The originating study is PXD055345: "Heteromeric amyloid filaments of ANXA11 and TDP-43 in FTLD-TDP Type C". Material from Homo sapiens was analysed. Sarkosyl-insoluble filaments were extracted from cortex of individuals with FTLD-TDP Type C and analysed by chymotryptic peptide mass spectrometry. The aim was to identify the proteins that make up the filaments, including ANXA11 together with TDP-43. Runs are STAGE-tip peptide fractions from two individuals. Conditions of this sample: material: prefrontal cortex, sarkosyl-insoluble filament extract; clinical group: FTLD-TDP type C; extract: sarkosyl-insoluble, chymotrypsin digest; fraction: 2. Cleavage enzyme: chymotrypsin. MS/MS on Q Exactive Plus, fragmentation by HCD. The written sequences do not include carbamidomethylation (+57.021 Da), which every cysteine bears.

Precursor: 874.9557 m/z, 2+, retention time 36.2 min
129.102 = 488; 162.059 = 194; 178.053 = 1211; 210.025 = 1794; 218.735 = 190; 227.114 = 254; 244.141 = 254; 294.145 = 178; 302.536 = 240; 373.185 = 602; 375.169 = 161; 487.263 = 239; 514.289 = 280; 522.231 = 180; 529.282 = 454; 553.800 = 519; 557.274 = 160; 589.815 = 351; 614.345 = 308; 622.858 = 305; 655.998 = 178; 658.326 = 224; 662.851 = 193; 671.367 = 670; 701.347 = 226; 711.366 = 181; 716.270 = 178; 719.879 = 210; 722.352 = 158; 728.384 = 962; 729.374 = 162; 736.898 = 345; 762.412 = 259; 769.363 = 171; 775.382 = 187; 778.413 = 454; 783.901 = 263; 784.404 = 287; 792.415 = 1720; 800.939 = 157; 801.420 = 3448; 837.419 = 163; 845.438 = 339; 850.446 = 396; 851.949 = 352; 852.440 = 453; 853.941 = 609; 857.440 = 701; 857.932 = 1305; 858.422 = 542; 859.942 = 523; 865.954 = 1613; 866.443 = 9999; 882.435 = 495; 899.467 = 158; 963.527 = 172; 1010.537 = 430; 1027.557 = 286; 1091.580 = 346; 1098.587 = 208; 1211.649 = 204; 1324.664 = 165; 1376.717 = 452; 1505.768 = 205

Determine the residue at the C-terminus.
The residue is phenylalanine (F).

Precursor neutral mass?
1747.897 Da, found by subtracting 1.00728 from the m/z and multiplying the difference by 2.

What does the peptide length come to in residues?
It has 14 residues.

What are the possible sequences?
SREREQIKSLNNQF
Confidence: confident

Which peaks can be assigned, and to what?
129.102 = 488 [unknown]; 162.059 = 194 [unknown]; 178.053 = 1211 [unknown]; 210.025 = 1794 [unknown]; 218.735 = 190 [unknown]; 227.114 = 254 [b2-NH3]; 244.141 = 254 [b2]; 294.145 = 178 [y2]; 302.536 = 240 [unknown]; 373.185 = 602 [b3]; 375.169 = 161 [unknown]; 487.263 = 239 [unknown]; 514.289 = 280 [b8++]; 522.231 = 180 [y4]; 529.282 = 454 [b4]; 553.800 = 519 [unknown]; 557.274 = 160 [unknown]; 589.815 = 351 [unknown]; 614.345 = 308 [b10++]; 622.858 = 305 [unknown]; 655.998 = 178 [unknown]; 658.326 = 224 [b5]; 662.851 = 193 [b11-NH3++]; 671.367 = 670 [b11++]; 701.347 = 226 [unknown]; 711.366 = 181 [unknown]; 716.270 = 178 [unknown]; 719.879 = 210 [b12-NH3++]; 722.352 = 158 [y6]; 728.384 = 962 [b12++]; 729.374 = 162 [unknown]; 736.898 = 345 [unknown]; 762.412 = 259 [unknown]; 769.363 = 171 [b6-NH3]; 775.382 = 187 [unknown]; 778.413 = 454 [unknown]; 783.901 = 263 [b13-NH3++]; 784.404 = 287 [b13-NH3++ isotope]; 792.415 = 1720 [b13++]; 800.939 = 157 [unknown]; 801.420 = 3448 [unknown]; 837.419 = 163 [unknown]; 845.438 = 339 [unknown]; 850.446 = 396 [y7]; 851.949 = 352 [unknown]; 852.440 = 453 [unknown]; 853.941 = 609 [unknown]; 857.440 = 701 [unknown]; 857.932 = 1305 [unknown]; 858.422 = 542 [unknown]; 859.942 = 523 [unknown]; 865.954 = 1613 [precursor-H2O++]; 866.443 = 9999 [precursor-NH3++]; 882.435 = 495 [b7-NH3]; 899.467 = 158 [b7]; 963.527 = 172 [y8]; 1010.537 = 430 [b8-NH3]; 1027.557 = 286 [b8]; 1091.580 = 346 [y9]; 1098.587 = 208 [unknown]; 1211.649 = 204 [unknown]; 1324.664 = 165 [unknown]; 1376.717 = 452 [y11]; 1505.768 = 205 [y12]

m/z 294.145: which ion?
The m/z 294.145 peak is y2, meaning the last 2 residues (QF), charge 1+.

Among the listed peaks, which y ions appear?
y2, y4, y6, y7, y8, y9, y11 and y12.

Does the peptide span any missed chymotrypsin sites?
Count: 1. Location: after L10.

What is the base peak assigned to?
The identity of the m/z 866.443 peak is precursor-NH3++: the whole peptide after loss of ammonia.